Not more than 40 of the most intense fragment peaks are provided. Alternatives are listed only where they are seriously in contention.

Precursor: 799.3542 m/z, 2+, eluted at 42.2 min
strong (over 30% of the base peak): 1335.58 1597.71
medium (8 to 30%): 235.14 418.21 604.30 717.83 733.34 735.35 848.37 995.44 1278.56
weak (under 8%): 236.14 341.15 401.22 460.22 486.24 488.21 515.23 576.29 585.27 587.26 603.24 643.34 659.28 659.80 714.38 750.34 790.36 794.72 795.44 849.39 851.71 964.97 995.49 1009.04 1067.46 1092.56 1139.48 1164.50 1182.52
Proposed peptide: YVGPDAFDEWGWR
Certainty: 99%
Elemental formula: C76H96N18O21; Matched intensity: 77%; Bond coverage: 8 of 12
Assignments: 235.14: a2, 341.15: int GPDA, 418.21: y3, 585.27: b6-H2O, 587.26: y4-NH3, 604.30: y4, 659.28: y11-H2O++, 717.83: y12++, 733.34: y5, 750.34: b7, 790.36: precursor-H2O++, 848.37: y6, 995.44: y7, 1164.50: y9-NH3, 1278.56: y10, 1335.58: y11, 1597.71: precursor

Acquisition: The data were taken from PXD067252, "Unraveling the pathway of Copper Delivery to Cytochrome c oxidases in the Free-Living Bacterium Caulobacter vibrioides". The analysed material came from Caulobacter vibrioides NA1000. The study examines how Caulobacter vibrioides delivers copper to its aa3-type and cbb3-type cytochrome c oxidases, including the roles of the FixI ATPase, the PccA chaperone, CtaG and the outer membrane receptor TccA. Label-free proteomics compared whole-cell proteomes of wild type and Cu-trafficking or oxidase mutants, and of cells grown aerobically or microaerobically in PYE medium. Experimental condition: strain: NA1000; material: whole cells. Proteolysis: trypsin. Mass spectrometer: timsTOF Pro.